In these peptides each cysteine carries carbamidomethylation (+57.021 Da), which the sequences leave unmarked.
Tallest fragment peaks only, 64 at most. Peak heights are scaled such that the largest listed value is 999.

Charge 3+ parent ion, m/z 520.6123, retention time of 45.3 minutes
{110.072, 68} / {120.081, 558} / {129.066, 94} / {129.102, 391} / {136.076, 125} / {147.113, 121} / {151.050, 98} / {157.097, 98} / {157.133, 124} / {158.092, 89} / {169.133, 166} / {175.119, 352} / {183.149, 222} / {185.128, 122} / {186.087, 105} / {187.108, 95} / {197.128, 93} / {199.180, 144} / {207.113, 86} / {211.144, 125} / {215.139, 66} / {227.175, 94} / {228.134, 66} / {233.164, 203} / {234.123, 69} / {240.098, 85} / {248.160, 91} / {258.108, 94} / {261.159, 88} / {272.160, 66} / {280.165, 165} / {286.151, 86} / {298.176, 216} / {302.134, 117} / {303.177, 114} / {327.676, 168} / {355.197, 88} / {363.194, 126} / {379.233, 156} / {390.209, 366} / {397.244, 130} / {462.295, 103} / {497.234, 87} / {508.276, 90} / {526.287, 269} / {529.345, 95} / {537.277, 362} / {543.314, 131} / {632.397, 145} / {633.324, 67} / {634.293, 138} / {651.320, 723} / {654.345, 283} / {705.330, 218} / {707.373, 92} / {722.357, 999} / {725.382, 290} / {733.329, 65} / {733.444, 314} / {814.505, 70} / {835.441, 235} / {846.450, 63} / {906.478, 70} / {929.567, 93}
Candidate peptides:
* PLSVEQALANFSQR - 99%
Mods: none
Chemical formula: C68H110N20O22
Precursor mass error: +3.0 ppm
Share of listed intensity explained: 64%
Neutral mass: 1558.815 Da
Peak labels: 722.357 is y6, 651.320 is y5, 120.081 is imm. F, 390.209 is y3, 537.277 is y4, 175.119 is y1, 725.382 is b7, 654.345 is b6, 526.287 is b5, 835.441 is y7, 183.149 is a2, 705.330 is y6-NH3, 298.176 is b3, 280.165 is b3-H2O, 379.233 is b4-H2O, 634.293 is y5-NH3, 397.244 is b4, 211.144 is b2, 157.133 is AL-CO internal, 185.128 is AL internal, 303.177 is y2, 186.087 is AN internal, 187.108 is SV internal, 258.108 is EQ internal, 707.373 is b7-H2O, 508.276 is b5-H2O, 158.092 is y1-NH3, 286.151 is y2-NH3, 240.098 is EQ-H2O internal, 906.478 is y8
Probable second peptide in the scan: LFSDVAPVTGITLTK [z=3] - 147.113 is y1, 248.160 is y2, 261.159 is b2, 462.295 is y4, 632.397 is y6, 633.324 is b6, 733.444 is y7, 929.567 is y9

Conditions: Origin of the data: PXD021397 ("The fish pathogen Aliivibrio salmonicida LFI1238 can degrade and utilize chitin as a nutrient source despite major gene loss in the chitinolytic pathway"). The biological source of the sample is Aliivibrio salmonicida LFI1238. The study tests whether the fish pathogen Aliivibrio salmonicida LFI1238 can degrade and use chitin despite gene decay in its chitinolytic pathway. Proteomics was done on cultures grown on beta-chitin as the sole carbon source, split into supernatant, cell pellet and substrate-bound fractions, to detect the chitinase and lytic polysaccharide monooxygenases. Proteins were cut into peptides with trypsin. Fragmentation by HCD; spectra measured on Q Exactive.